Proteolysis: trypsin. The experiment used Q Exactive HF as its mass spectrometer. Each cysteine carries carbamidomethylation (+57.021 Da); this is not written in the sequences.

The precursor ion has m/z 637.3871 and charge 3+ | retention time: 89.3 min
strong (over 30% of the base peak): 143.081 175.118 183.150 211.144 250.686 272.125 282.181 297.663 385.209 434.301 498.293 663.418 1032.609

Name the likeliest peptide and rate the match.
1. AAELLPIAVQQLYVLLR [very strong, 99%]

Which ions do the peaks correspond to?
{"b2": 143.081, "y1": 175.118, "LP-CO internal": 183.150, "LP internal": 211.144, "b3": 272.125, "PIA internal": 282.181, "b4": 385.209, "b5": 498.293, "y5": 663.418, "y8": 1032.609}